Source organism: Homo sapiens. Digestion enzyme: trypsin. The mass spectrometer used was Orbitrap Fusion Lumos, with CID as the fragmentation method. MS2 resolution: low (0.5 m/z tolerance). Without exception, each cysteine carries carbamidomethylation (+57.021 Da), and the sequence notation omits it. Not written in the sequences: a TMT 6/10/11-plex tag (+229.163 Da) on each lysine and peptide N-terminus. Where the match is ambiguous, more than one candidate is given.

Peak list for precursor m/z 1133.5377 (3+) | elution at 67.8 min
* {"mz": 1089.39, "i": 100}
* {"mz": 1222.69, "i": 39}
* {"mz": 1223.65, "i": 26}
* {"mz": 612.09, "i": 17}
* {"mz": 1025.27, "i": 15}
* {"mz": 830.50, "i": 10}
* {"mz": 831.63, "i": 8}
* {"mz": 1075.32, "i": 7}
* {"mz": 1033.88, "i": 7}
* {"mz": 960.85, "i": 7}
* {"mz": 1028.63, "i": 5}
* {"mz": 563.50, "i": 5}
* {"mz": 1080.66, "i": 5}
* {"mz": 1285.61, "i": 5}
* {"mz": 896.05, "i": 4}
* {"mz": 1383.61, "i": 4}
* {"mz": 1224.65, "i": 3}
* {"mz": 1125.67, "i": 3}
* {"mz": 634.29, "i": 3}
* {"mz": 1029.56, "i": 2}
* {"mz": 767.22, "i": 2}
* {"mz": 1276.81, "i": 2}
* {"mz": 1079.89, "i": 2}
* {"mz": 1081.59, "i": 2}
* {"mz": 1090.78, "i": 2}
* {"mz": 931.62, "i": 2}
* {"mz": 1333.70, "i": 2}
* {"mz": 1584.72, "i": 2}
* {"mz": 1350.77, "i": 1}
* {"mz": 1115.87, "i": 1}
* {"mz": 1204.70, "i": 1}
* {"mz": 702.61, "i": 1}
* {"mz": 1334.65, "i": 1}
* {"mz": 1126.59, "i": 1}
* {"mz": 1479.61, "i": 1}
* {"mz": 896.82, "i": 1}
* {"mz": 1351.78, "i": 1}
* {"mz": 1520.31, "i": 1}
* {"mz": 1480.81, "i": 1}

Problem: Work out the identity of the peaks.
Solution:
ion	m/z
y6	634.29
y8	830.50
y10	1028.63
y11	1125.67
y11++	563.50
y12	1222.69
y12++	612.09
y13	1350.77
b8++	767.22
b10++	896.05
b12++	1025.27
b13++	1089.39
y10 isotope	1029.56
y11 isotope	1126.59
y12 isotope	1223.65
y13 isotope	1351.78

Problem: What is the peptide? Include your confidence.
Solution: KWENEEEEEEEEQPPPTPVSGEEGR
Match probability: 99%

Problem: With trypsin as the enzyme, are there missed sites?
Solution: 1 missed, following K1.

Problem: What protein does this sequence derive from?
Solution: Voltage-gated hydrogen channel 1 (HVCN1, Q96D96), residues 44 to 68.

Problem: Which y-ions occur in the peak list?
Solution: y6, y8, y10, y11, y12 and y13.

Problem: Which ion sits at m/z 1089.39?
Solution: The signal at m/z 1089.39 is annotated b13++: the first 13 residues (KWENEEEEEEEEQ), charge 2+.